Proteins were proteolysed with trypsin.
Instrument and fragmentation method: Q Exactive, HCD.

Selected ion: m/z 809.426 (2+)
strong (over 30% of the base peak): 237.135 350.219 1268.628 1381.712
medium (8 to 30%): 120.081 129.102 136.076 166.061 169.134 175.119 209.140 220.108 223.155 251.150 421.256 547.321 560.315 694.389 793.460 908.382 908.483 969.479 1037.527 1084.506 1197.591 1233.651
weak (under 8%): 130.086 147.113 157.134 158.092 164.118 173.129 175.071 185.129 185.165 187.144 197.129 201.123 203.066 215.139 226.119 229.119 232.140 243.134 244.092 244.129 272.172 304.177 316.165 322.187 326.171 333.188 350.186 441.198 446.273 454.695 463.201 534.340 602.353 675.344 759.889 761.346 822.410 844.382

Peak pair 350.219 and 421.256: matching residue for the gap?
The gap comes to 71.037. The residue that fits is alanine (A), residue mass 71.037.

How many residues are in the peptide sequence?
It contains 14 residues.

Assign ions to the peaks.
237.135  b2
1268.628  y11
350.219  b3
1381.712  y12
560.315  y5
1084.506  y9
969.479  y8
120.081  Imm-F
1197.591  y10
175.119  y1
209.140  a2
421.256  b4
251.150  int HI
223.155  int HI-CO
822.410  y7
201.123  int SI
185.129  int IA
675.344  y6
157.134  int IA-CO
759.889  y13^2
173.129  int SI-CO
322.187  int HIA
158.092  y1-NH3
534.340  b5
229.119  int LD

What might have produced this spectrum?
VHIALDFFDASINR (very strong, 99%)

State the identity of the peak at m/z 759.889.
m/z 759.889, ion y13^2, the last 13 residues (HIALDFFDASINR), charge 2+.

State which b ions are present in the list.
b2, b3, b4 and b5.